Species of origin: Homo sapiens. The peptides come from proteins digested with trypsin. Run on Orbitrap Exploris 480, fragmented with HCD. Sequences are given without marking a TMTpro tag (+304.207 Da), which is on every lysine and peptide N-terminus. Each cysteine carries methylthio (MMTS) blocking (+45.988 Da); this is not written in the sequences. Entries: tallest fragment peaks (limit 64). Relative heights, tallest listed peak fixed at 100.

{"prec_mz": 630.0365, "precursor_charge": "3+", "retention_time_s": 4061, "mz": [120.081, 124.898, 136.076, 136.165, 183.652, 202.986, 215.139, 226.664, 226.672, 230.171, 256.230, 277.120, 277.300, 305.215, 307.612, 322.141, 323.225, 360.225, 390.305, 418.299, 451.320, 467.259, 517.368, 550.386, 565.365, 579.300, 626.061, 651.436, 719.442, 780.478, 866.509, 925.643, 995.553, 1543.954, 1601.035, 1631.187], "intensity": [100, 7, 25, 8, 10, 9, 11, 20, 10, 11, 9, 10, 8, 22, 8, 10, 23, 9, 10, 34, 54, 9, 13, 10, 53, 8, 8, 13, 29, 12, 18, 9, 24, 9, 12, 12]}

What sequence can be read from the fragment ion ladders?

Charge 3+ and m/z 630.0365 put the neutral mass of the precursor at 1887.088 Da.

y ions, from the C-terminus, starting at water plus a proton (19.018):
y1 451.320: +432.302 = K(+304.21)
y2 550.386: +99.066 = V
y3 651.436: +101.050 = T
y4 780.478: +129.042 = E
Remaining mass between the last y ion and MH+: 1107.62 = a stretch that the mass alone does not identify

b ladder, read from the N-terminal end, beginning with a proton (1.007):
b1 418.299: +417.292 = L/I with the terminal +304.21
b2 565.365: +147.066 = F
b4 719.442: +154.077 = a gap that could be G + P
b5 866.509: +147.067 = F
b6 995.553: +129.044 = E

From b 995.553, y 780.478 and the neutral mass: 113.07 = L/I

The steps fix LF[154.077]FELETVK, where a mass stands for residues that they leave open. L stands for leucine or isoleucine, which have the same mass.

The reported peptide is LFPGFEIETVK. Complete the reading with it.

154.077 = PG (calculated 154.074)
Its calculated mass is 1887.100 Da, and the precursor gives 1887.088.

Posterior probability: 99%
Interpreted peaks: 451.320 -> y(1) | 550.386 -> y(2) | 651.436 -> y(3) | 780.478 -> y(4) | 418.299 -> b(1) | 565.365 -> b(2) | 719.442 -> b(4) | 866.509 -> b(5) | 995.553 -> b(6) | 390.305 -> a(1) | 277.120 -> internal FE | 120.081 -> imm F | 305.215 -> cleaved tag